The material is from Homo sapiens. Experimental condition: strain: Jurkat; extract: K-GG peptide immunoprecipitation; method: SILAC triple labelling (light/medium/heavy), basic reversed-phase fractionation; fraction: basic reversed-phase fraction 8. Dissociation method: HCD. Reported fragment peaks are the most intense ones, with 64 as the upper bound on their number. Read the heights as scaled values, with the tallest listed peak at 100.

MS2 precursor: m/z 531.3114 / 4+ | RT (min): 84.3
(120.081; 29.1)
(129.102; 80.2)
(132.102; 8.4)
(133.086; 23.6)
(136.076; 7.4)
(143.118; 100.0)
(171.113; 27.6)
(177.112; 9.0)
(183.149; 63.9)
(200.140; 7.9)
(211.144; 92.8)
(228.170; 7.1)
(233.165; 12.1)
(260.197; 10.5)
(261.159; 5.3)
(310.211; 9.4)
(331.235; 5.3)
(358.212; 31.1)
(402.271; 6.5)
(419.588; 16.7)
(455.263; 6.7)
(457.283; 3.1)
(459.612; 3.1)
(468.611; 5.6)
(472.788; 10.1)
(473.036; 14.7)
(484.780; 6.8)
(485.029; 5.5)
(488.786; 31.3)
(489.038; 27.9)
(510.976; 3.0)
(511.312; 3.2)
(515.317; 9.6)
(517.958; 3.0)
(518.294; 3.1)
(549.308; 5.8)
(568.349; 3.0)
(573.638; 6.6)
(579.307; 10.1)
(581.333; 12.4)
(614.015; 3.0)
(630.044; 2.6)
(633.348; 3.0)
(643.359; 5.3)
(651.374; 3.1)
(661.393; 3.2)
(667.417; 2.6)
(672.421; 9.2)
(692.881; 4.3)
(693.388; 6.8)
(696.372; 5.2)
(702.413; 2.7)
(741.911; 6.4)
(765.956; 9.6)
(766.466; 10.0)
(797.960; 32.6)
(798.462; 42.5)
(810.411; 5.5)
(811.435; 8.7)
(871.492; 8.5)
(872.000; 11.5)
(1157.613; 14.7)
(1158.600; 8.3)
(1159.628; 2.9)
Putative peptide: GLPLFPLVKPHINFM(ox)AAKL
Confidence in the match: confident
Alternatives: none
Modifications: oxidation on M15
Monoisotopic mass: 2121.2173 Da
Precursor error: -0.4 ppm
Matched intensity: 51%
Bond coverage: 12 of 18
Protein match: Insulin-degrading enzyme (IDE, P14735)
Location: 1001-1019
Organism: Homo sapiens
Order not shown by the fragments: G1-L2, P3-L4, P6-V8, P10-I12
Peak annotations:
143.118 a2
798.462 y14 2+ isotope
797.960 y14 2+
488.786 y17 4+
358.212 int(PLF)
120.081 immonium F
489.038 y17 4+ isotope
171.113 b2
1157.613 y10
581.333 y15 3+
872.000 y15 2+ isotope
260.197 y2
579.307 y10 2+
765.956 y14-CH4SO 2+
310.211 int(PLV)
672.421 int(PLVKPH)
871.492 y15 2+
132.102 y1
455.263 int(PLFP)
402.271 y4
549.308 y5
810.411 y7
643.359 y11 2+
331.235 y3
696.372 y6
651.374 y17 3+
457.283 int(FPLV)
568.349 int(PLFPL)
667.417 int(PLFPLV)